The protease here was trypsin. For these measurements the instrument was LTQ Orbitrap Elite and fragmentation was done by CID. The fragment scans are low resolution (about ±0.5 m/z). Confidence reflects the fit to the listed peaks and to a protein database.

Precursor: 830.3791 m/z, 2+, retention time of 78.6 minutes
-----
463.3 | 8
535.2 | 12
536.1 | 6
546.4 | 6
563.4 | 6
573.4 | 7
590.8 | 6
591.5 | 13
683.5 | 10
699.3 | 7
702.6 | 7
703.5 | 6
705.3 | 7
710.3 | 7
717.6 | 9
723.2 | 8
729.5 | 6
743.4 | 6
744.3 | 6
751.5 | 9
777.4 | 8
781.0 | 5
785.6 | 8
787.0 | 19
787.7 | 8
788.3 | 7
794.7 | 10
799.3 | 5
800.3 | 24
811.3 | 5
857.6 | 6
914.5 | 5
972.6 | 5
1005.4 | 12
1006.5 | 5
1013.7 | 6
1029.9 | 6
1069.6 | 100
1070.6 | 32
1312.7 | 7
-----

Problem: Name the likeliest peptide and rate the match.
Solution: {"AYLDQPDFM[+15.9949]QM[+15.9949]LR": "99%"}

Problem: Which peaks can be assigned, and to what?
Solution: 463.3 [b4], 535.2 [y8 2+], 546.4 [y4-NH3], 573.4 [b5-H2O], 591.5 [b5], 710.3 [y5], 785.6 [b7-H2O], 857.6 [y6], 972.6 [y7], 1069.6 [y8], 1070.6 [y8 M+1], 1312.7 [y10]